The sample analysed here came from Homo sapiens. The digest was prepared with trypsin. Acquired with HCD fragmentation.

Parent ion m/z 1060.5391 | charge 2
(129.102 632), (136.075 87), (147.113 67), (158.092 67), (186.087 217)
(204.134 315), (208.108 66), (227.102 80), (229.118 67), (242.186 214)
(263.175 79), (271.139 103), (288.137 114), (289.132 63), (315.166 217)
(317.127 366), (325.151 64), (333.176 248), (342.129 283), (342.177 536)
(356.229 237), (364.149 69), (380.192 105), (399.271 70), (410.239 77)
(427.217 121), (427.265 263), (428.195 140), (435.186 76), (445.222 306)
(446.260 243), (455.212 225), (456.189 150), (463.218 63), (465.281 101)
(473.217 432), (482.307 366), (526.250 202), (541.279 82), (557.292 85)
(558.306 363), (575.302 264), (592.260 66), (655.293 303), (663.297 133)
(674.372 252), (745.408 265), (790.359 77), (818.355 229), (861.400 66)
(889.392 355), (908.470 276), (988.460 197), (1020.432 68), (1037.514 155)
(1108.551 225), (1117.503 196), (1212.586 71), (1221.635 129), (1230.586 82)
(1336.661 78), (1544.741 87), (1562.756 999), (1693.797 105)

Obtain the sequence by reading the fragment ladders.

A neutral mass of 2119.064 Da follows from the precursor at m/z 1060.5391 with charge 2+.

Reading from the C-terminal end, the y series starts at water plus a proton (19.018):
y1 147.113: +128.095 = K
y2 204.134: +57.021 = G
y3 333.176: +129.042 = E
y4 446.260: +113.084 = L/I
y5 575.302: +129.042 = E
y6 674.372: +99.070 = V
y7 745.408: +71.036 = A
y8 908.470: +163.062 = Y
y9 1037.514: +129.044 = E
y10 1108.551: +71.037 = A
y11 1221.635: +113.084 = L/I
y12 1336.661: +115.026 = D
y14 1562.756: +226.095 = a gap that may be E + P (this step gives no order)
y15 1693.797: +131.041 = M
Taking the last y ion from MH+ leaves 426.27 = residues not identified by this step

b-ion ladder, read starting at the N-terminus, from a single proton (1.007):
b2 242.186: +241.179 = a gap that may be K + L/I (this step gives no order)
b3 356.229: +114.043 = N
b4 427.265: +71.036 = A
b5 558.306: +131.041 = M
b ion 1212.586: +654.280 = residues not identified by this step

Result: <gap 241.179>NAM<gap 226.095>DLAEYAVELEGK, incomplete where a mass is shown. Mass does not tell L from I, so L stands for either.

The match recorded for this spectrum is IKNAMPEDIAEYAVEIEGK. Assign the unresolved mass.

Gap 241.179 -> IK (241.179)
Gap 226.095 -> PE (226.095)
Its calculated mass is 2119.051 Da, and the precursor gives 2119.064.

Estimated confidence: confident, 99%
Explained peaks:
129.102 → y1-H2O
136.075 → imm. Y
147.113 → y1
158.092 → NA-CO internal
186.087 → NA internal
204.134 → y2
227.102 → PE internal
229.118 → DI internal
242.186 → b2
315.166 → y3-H2O
317.127 → NAM internal
333.176 → y3
342.129 → PED internal
356.229 → b3
364.149 → AEY internal
399.271 → a4
410.239 → b4-NH3
427.265 → b4
435.186 → AEYA internal
445.222 → KNAM internal
446.260 → y4
455.212 → PEDI internal
463.218 → EYAV internal
526.250 → PEDIA internal
541.279 → b5-NH3
557.292 → y5-H2O
558.306 → b5
575.302 → y5
655.293 → PEDIAE internal
674.372 → y6
745.408 → y7
908.470 → y8
1037.514 → y9
1108.551 → y10
1212.586 → b11
1221.635 → y11
1336.661 → y12
1544.741 → y14-H2O
1562.756 → y14
1693.797 → y15